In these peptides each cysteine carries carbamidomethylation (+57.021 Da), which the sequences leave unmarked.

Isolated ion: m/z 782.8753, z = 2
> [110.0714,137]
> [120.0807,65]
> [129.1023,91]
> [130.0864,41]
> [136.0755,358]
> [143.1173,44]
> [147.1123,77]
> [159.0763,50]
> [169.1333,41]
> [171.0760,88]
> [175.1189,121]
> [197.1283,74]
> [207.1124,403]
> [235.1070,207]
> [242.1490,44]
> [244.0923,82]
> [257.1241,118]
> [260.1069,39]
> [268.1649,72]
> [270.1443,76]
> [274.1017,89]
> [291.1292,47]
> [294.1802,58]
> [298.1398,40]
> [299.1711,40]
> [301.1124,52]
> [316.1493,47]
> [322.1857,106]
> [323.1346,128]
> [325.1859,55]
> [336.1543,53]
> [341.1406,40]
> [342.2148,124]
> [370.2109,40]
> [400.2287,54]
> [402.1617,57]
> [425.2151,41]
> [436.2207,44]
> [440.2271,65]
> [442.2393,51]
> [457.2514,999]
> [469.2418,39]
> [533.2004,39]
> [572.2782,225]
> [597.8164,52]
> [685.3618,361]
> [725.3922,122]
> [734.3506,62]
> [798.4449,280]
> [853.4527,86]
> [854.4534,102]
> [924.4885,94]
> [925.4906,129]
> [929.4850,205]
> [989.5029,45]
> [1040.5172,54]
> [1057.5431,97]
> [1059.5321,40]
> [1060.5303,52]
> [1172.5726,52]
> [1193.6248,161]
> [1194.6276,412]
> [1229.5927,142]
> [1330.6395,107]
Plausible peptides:
#1 AYTGDQMILDGPQR [0.99]
Formula: C66H105N19O23S
Theoretical neutral mass: 1563.7351 Da
Precursor mass error: +0.6 ppm
Cleavages seen: 11 of 13
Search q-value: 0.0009
Order not shown by the fragments: A1-Y2, P12-Q13
Annotated peaks:
* 136.0755 = imm. Y
* 159.0763 = internal TG
* 175.1189 = y1
* 207.1124 = a2
* 235.1070 = b2
* 244.0923 = internal DQ
* 260.1069 = internal QM
* 274.1017 = internal TGD
* 301.1124 = internal GDQ
* 336.1543 = b3
* 400.2287 = y3
* 402.1617 = internal TGDQ
* 440.2271 = y4-NH3
* 457.2514 = y4
* 572.2782 = y5
* 685.3618 = y6
* 798.4449 = y7
* 929.4850 = y8
* 1040.5172 = y9-NH3
* 1057.5431 = y9
* 1172.5726 = y10
* 1229.5927 = y11
* 1330.6395 = y12

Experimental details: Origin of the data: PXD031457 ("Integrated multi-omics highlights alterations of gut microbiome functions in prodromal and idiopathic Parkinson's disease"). Conditions of this sample: organism: human gut metagenome; material: feces. The digest was prepared with trypsin. Tandem mass spectra were obtained on Q Exactive HF.